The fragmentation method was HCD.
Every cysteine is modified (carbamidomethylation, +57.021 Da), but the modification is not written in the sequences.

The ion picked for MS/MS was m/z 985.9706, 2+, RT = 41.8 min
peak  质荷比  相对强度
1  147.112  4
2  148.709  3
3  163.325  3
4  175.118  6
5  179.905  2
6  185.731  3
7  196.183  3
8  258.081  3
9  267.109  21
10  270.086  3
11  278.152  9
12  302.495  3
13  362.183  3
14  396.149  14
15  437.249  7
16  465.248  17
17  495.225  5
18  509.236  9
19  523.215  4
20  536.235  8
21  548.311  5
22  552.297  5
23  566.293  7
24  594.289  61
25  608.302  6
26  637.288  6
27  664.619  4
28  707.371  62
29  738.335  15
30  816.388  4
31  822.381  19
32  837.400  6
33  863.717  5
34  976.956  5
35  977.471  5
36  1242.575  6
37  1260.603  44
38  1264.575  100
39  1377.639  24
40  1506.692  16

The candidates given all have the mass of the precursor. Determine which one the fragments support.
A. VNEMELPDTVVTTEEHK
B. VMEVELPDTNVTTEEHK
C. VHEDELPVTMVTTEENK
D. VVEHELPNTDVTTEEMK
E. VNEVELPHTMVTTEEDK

Answer: D

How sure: confident
Annotated peaks:
ion	m/z
y1	147.112
y2	278.152
y4	536.235
y5	637.288
y6	738.335
y7	837.400
y11	1264.575
y12	1377.639
y13	1506.692
y14^2	822.381
b4	465.248
b5	594.289
b6	707.371
b11-18^2	608.302
a4	437.249
a5	566.293
precursor-18^2	976.956
precursor-17^2	977.471
internal EH	267.109
internal EHE	396.149
internal EHEL	509.236